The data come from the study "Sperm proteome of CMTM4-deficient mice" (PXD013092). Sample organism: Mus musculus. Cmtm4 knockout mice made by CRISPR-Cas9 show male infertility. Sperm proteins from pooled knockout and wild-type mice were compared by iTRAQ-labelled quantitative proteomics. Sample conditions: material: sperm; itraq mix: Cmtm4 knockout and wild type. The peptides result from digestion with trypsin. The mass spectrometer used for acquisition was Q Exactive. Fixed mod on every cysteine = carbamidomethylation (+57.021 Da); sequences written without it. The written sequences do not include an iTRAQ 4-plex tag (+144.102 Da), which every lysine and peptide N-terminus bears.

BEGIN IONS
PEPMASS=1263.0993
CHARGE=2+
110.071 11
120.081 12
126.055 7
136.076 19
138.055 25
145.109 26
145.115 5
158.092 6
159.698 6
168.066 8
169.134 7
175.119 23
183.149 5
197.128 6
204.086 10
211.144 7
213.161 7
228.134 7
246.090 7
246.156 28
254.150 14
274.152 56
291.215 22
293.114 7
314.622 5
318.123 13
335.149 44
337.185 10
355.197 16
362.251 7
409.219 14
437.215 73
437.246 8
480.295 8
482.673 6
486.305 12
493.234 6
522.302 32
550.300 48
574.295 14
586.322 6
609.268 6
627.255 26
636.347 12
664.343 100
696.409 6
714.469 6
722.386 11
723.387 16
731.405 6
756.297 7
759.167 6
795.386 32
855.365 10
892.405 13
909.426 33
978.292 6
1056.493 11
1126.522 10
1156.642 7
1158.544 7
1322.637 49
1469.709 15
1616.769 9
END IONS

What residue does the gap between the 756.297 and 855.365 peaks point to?
Between the peaks lies a gap of 99.068, matching valine (V), for which the residue mass is 99.068.

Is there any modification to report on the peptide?
None.

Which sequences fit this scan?
EYLNMNFFPVGTIVEYECR
Estimated confidence: high, 99%

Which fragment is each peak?
120.08	immonium F
136.08	immonium Y
145.11	intact tag
158.09	y(1)-NH3
169.13	int(PV-CO)
175.12	y(1)
197.13	int(PV)
213.16	int(IV)
228.13	int(LN)
246.09	int(NM)
246.16	a(1)
254.15	int(PVG)
274.15	b(1)
293.11	int(EY)
318.12	y(2)-NH3
335.15	y(2)
355.20	int(PVGT)
409.22	a(2)
437.22	b(2)
522.30	a(3)
550.30	b(3)
627.26	y(4)
636.35	a(4)
664.34	b(4)
756.30	y(5)
795.39	b(5)
855.37	y(6)
892.41	b(6)-NH3
909.43	b(6)
1056.49	b(7)
1126.52	y(9)
1322.64	y(11)
1469.71	y(12)
1616.77	y(13)

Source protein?
Complement decay-accelerating factor, GPI-anchored (Cd55, Q61475), residues 112 to 130.

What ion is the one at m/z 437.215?
The signal at m/z 437.215 corresponds to b(2), namely the first 2 residues (EY), charge 1+.

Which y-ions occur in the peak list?
y1, y2, y4, y5, y6, y9, y11, y12 and y13.

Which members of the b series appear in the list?
b1, b2, b3, b4, b5, b6 and b7.